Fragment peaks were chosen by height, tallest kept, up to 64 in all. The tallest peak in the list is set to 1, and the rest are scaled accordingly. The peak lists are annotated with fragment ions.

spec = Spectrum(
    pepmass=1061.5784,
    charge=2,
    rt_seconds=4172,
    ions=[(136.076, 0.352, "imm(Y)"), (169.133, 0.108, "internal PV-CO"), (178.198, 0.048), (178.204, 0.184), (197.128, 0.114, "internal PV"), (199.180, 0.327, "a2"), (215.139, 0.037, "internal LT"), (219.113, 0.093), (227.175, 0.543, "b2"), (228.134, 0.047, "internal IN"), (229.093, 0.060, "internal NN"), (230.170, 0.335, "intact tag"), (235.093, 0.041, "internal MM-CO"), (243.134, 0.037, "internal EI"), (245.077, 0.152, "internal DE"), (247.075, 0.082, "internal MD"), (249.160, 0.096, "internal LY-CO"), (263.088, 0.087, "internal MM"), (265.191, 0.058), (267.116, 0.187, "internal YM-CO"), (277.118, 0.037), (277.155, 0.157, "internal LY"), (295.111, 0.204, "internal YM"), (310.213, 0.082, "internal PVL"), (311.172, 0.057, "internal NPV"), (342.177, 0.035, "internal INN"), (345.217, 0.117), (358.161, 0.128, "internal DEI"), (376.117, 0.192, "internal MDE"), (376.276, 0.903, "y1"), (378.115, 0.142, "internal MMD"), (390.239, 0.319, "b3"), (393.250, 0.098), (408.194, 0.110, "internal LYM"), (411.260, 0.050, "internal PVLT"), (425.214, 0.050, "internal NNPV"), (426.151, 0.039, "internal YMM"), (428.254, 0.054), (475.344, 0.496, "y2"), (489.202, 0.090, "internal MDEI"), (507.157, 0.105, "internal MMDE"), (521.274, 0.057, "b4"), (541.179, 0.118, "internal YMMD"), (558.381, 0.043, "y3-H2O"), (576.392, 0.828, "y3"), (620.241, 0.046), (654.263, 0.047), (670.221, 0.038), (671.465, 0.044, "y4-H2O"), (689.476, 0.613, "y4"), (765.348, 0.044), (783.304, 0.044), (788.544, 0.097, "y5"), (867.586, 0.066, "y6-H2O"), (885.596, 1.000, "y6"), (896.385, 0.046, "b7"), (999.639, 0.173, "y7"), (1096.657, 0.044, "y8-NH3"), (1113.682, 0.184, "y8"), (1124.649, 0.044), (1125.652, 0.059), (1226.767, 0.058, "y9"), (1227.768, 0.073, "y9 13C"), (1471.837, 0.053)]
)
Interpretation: ILYMMDEINNPVLTVK[TMT6plex]
Assignment confidence: 99%
Modifications: a TMT 6/10/11-plex tag on K16
Elemental formula: C93[13C]4H161N20[15N]O27S2
Calculated monoisotopic mass: 2121.1417 Da
Precursor error: +0.3 ppm
Share of listed intensity explained: 90%
Bond coverage: 12 of 15
Residues whose order the peaks leave open: M5-E7

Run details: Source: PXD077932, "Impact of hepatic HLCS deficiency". Sampled organism(s): Mus musculus. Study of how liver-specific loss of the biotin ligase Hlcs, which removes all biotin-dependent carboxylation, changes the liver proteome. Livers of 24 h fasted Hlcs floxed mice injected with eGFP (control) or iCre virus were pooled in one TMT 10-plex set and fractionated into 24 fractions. Sample details: run type: fraction series; material: liver; genotype: Hlcs floxed; time: 24 h fasted; tmt mix: eGFP-injected control and iCre-injected Hlcs liver knockout; fraction: 8. Protein digestion was performed with trypsin. Measured on Orbitrap Fusion Lumos (HCD).